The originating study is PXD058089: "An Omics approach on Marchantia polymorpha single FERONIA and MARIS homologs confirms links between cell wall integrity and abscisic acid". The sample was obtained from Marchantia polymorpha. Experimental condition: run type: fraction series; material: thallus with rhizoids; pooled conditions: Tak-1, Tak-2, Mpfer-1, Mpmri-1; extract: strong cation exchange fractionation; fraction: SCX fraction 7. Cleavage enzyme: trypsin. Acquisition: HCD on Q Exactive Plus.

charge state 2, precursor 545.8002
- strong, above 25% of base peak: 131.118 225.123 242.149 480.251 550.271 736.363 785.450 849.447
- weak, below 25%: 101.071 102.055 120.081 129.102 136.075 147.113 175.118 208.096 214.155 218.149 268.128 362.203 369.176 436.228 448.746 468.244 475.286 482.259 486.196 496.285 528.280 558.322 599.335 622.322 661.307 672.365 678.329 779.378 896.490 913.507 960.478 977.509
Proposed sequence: IQLNM[Oxidation]LGSAK, probability 99%
Modifications: oxidation on M5 | Elemental formula: C46H83N13O15S | Precursor mass error: +0.6 ppm | Intensity explained: 66% | Bonds covered: 8 of 9 | Measured neutral mass: 1089.586 Da | Stretches of unproven order: G7-S8
Assigned peaks: [(101.071, "Imm-Q"), (129.102, "y1-H2O"), (147.113, "y1"), (214.155, "a2"), (218.149, "y2"), (225.123, "b2-NH3"), (242.149, "b2"), (362.203, "y4"), (475.286, "y5"), (480.251, "y9-H2O++"), (558.322, "y6-CH4SO"), (622.322, "y6"), (672.365, "y7-CH4SO"), (736.363, "y7"), (785.450, "y8-CH4SO"), (849.447, "y8"), (913.507, "y9-CH4SO"), (960.478, "y9-NH3"), (977.509, "y9")]
Probable co-eluting peptide: IPSTTVEQTQNNFR, charge 3, m/z 545.61; its peaks: y1 175.118, y3 436.228, y4 550.271, b6 599.335, y5 678.329, y6 779.378